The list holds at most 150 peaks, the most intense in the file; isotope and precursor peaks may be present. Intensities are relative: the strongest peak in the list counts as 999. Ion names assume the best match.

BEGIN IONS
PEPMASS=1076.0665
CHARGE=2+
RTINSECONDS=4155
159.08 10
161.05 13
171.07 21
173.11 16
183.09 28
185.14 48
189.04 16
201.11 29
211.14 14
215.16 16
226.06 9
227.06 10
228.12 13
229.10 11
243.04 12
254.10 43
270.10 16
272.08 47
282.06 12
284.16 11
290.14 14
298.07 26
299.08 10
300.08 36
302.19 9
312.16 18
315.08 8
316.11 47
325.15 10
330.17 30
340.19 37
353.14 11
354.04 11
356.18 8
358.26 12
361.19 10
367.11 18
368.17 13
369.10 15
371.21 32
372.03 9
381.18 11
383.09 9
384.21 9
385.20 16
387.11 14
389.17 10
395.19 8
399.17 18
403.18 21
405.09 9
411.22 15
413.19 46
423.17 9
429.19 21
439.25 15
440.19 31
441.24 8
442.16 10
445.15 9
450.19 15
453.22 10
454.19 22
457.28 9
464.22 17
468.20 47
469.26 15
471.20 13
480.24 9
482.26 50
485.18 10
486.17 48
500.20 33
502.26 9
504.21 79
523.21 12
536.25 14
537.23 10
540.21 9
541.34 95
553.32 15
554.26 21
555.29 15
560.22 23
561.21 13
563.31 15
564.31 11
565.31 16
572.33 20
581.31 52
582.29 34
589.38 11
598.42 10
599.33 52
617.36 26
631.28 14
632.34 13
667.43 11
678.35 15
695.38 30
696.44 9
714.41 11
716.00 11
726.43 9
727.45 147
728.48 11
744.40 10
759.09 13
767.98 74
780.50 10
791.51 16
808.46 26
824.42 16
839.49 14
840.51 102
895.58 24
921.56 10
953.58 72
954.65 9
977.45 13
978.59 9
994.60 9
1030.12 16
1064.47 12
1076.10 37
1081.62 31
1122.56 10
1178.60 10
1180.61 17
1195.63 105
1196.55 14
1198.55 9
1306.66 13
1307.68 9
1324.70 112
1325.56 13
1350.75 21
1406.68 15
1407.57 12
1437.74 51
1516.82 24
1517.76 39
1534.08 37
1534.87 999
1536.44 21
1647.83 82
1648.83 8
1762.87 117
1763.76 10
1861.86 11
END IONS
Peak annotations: 185.14 is y1, 300.08 is y2, 413.19 is y3, 541.34 is y4, 727.45 is y5, 840.51 is y6, 953.58 is y7, 1081.62 is y8, 1195.63 is y9, 1324.70 is y10, 1437.74 is y11, 1534.87 is y12, 767.98 is y12++, 1647.83 is y13, 1762.87 is y14, 504.21 is b5, 617.36 is b6, 1516.82 is y12-H2O, 1517.76 is y12-NH3, 171.07 is b2-H2O, 272.08 is b3-H2O, 371.21 is b4-H2O, 486.17 is b5-H2O, 599.33 is b6-H2O, 372.03 is b4-H2O 13C, 728.48 is y5 13C, 954.65 is y7 13C, 1196.55 is y9 13C, 1325.56 is y10 13C, 1648.83 is y13 13C, 1763.76 is y14 13C
Peptide call: TSTVDLPIENQLLWQIDR[+10.0083]
Probability correct: 99%
PTMs: a heavy SILAC label on R18; Elemental formula: C89[13C]6H153N21[15N]4O31; Share of listed intensity explained: 57%; Cleavages seen: 14 of 17; Neutral mass: 2150.118 Da

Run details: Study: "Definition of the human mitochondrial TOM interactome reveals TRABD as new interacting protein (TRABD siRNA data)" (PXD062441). The origin of the sample is Homo sapiens. The digest was prepared with trypsin. Instrument = Orbitrap Ascend; fragmentation = HCD. The fragment scans are low resolution (about ±0.5 m/z).